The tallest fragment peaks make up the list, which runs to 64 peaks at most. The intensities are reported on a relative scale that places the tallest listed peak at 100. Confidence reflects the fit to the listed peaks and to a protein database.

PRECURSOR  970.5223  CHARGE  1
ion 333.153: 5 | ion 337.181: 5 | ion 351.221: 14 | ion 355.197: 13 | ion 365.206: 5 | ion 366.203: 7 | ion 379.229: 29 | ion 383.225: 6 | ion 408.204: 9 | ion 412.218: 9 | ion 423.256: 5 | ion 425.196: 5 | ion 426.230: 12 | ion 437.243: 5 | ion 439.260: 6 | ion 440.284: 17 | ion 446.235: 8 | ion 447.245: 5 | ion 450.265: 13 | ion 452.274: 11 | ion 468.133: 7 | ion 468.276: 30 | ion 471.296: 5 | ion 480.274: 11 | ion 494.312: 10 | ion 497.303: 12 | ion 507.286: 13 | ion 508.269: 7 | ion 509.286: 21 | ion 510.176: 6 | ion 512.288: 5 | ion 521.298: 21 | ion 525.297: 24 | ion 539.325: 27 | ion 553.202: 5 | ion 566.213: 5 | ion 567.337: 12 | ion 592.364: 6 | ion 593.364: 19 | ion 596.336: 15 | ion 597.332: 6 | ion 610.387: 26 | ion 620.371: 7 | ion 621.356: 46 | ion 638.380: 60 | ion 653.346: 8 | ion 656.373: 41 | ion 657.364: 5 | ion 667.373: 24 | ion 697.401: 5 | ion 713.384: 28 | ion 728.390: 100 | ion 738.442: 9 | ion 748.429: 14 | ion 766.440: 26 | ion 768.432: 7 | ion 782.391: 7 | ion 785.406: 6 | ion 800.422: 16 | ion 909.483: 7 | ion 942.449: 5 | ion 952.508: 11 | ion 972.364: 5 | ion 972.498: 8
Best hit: AVSGPLLQW
How sure: 99%
Monoisotopic mass: 969.5284 Da; Precursor mass error: -13.7 ppm; Cleavages seen: 7 of 8; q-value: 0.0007; Protein match: Lys-63-specific deubiquitinase BRCC36 (BRCC3, P46736); Organism: Homo sapiens; Neutral mass: 969.515 Da; Residues the ladder does not order: A1-V2
Ions assigned:
333.15,y_2
355.20,internal SGPL
412.22,b_5
446.24,y_3
447.25,y_3+i
497.30,a_6
507.29,b_6-H2O
525.30,b_6
610.39,a_7
620.37,b_7-H2O
638.38,b_7
656.37,y_5
713.38,y_6
738.44,a_8
748.43,b_8-H2O
766.44,b_8
800.42,y_7
952.51,precursor-H2O

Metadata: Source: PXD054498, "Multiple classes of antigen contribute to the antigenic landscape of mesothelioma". The sample material stems from Homo sapiens. The sample: material: pleural effusion cells; clinical group: epithelioid malignant pleural mesothelioma; extract: HLA class I peptides (W6/32 immunoprecipitation). The peptides under study were measured in the absence of a protease digestion step. Data acquired on Bruker Daltonics timsTOF series.